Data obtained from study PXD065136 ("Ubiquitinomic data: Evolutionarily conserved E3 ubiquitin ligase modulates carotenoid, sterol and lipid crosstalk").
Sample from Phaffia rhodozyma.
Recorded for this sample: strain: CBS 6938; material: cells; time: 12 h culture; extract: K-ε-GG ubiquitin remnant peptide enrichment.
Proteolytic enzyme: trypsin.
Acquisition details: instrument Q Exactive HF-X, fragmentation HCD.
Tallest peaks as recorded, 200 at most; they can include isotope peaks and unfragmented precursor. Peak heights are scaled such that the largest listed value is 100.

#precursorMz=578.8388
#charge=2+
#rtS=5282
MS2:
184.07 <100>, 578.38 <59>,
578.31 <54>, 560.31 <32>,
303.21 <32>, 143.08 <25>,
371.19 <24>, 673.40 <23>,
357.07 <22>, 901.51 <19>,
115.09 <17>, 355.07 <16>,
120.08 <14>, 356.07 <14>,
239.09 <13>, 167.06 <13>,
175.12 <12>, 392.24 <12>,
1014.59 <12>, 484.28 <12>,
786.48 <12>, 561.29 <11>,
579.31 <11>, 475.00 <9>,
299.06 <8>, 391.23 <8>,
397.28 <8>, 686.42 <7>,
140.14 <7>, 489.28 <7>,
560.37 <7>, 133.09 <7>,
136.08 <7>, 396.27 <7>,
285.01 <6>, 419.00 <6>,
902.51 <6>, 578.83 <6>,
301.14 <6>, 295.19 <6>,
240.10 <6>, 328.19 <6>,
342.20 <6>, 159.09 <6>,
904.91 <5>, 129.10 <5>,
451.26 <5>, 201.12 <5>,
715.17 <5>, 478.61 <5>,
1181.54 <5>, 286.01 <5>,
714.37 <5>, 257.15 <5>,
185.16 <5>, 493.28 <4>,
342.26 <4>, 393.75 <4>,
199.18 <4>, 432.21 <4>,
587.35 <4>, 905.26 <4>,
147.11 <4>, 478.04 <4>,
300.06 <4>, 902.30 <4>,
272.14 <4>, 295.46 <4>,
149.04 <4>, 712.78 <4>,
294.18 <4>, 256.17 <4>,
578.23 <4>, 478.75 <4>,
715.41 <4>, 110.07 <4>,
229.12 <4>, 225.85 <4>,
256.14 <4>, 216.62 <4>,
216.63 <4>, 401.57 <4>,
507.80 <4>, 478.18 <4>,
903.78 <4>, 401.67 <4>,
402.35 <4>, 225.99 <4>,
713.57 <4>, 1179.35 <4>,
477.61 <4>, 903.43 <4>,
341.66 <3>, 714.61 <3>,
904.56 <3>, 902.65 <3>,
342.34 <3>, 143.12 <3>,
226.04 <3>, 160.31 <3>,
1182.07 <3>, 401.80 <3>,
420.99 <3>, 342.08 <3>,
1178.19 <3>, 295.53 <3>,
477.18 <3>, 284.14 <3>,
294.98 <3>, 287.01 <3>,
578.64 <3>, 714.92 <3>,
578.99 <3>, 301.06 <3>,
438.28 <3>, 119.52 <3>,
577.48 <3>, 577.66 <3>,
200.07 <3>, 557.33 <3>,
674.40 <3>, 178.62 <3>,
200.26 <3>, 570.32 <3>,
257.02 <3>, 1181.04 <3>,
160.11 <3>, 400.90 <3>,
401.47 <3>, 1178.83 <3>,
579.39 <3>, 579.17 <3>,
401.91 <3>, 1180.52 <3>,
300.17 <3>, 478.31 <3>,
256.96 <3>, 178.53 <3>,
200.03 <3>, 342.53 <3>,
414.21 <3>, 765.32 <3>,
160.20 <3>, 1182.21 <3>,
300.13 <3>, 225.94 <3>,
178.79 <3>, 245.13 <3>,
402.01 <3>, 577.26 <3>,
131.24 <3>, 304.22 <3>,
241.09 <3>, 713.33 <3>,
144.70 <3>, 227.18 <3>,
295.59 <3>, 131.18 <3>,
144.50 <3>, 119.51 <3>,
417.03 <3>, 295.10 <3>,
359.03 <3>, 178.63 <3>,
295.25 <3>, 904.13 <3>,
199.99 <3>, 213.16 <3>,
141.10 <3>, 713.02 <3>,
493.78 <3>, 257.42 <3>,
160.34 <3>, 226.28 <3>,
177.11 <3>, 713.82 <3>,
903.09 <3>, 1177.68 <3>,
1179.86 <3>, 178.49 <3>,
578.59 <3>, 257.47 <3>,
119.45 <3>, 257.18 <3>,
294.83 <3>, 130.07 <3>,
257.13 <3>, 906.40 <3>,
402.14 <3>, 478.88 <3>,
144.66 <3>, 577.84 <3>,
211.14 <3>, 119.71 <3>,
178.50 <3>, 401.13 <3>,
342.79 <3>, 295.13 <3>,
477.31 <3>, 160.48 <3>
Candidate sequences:
* (carb)-VLDLLAADKR (90%)
Calculated mass: 1155.6612 Da; Mass error: +1.6 ppm; Bond coverage: 8 of 9; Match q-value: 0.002; Taxon: Phaffia rhodozyma; Precursor neutral mass: 1155.663 Da; Order taken from the database: A7-D8
Identified fragments: 560.31 [y5], 303.21 [y2], 143.08 [b1], 371.19 [b3], 673.40 [y6], 901.51 [y8], 115.09 [a1], 175.12 [y1], 1014.59 [y9], 484.28 [b4], 786.48 [y7], 489.28 [y4], 902.51 [y8 iso1], 342.20 [int LDL], 451.26 [y8²⁺], 393.75 [y7²⁺], 256.17 [b2], 507.80 [y9²⁺], 674.40 [y6 iso1], 570.32 [prec-NH3²⁺], 304.22 [y2 iso1]